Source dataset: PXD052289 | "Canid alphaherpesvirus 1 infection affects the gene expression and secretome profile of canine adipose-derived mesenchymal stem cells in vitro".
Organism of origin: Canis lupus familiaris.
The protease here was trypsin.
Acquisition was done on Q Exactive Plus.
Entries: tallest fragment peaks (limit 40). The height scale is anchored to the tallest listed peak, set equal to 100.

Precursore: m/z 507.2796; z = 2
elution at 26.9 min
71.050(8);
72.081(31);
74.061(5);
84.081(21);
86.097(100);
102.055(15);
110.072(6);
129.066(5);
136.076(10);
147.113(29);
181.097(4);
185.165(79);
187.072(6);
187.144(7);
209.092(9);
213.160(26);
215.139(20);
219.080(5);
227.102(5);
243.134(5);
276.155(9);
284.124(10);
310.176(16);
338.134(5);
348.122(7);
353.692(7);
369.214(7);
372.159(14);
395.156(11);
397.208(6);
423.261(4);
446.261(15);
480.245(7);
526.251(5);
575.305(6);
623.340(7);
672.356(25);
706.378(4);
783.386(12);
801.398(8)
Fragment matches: immonium V (72.081); immonium K-NH3 (84.081); immonium L/I (86.097); immonium E (102.055); y1 (147.113); a2 (185.165); internal EG (187.072); internal EP-H2O (209.092); b2 (213.160); internal LE-CO (215.139); internal EP (227.102); internal LE (243.134); y2 (276.155); internal PEG (284.124); internal PEGL (397.208); y4 (446.261); internal PEGLE (526.251); y5 (575.305); y6 (672.356); y7-H2O (783.386); y7 (801.398)
Candidate peptides:
#1 LVEPEGLEK [0.85]
#2 LVEPEGIEK [0.15]
The I/L forms fit the peaks equally well.
Modifications: none
Formula: C45H76N10O16
Precursor error: +0.6 ppm
Share of listed intensity explained: 76%
Cleavages seen: 6 of 8
Residues whose order the peaks leave open: L1-V2, G6-L7